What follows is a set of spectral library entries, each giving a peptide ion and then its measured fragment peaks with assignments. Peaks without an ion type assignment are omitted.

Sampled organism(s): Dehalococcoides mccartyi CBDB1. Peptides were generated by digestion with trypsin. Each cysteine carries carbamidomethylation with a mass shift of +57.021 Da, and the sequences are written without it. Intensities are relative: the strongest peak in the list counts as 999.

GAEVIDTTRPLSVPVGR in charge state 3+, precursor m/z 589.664
183.114 18 int. LS-H2O
201.087 15 int. AE
201.124 42 int. LS
214.635 21 y_4(2+)
229.118 39 int. EV
258.109 241 b_3
329.182 77 a_4
357.177 134 b_4
428.262 77 y_4
442.267 18 a_5
470.261 21 b_5
474.232 14 int. DTTR
490.806 19 y_9(2+)
541.328 72 y_10(2+)
582.848 15 y_11-H2O(2+)
583.663 28 precursor-H2O(3+)
583.996 38 precursor-H2O(3+) M+1
591.852 232 y_11(2+)
614.364 19 y_6
640.360 39 y_12-H2O(2+)
649.366 673 y_12(2+)
696.904 26 y_13-H2O(2+)
705.908 999 y_13(2+)
755.442 414 y_14(2+)
810.959 36 y_15-H2O(2+)
819.964 160 y_15(2+)
824.501 97 y_8
Chance of being right: 99%